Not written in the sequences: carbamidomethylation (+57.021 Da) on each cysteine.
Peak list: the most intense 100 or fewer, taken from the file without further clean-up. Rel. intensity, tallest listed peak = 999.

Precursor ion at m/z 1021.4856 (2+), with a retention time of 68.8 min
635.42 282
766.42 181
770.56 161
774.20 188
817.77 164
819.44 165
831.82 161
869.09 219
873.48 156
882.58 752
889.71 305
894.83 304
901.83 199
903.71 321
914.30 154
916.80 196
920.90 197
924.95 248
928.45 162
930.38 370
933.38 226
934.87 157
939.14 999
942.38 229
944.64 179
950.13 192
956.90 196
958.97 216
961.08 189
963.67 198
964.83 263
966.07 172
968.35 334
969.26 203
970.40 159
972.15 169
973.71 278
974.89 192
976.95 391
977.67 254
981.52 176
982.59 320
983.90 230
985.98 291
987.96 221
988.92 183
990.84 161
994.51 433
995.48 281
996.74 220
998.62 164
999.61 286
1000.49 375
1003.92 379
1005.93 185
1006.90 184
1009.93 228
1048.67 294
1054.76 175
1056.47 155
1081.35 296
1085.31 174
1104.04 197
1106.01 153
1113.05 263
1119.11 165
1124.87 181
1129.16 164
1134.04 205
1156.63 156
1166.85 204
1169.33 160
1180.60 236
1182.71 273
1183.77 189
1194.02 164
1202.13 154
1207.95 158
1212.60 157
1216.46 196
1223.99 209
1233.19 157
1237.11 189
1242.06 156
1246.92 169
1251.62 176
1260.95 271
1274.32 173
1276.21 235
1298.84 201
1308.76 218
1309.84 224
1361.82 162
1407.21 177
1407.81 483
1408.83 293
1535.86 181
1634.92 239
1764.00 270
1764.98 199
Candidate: no reliable match

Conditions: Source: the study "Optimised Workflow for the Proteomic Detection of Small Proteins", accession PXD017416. Taxonomy: Bacillus subtilis subsp. subtilis str. 168. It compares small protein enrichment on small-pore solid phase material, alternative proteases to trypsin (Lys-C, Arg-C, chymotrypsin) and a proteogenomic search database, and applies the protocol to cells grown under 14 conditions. The digest was prepared with trypsin. The experiment used CID for fragmentation. Expect fragment mass errors of up to 0.5 m/z.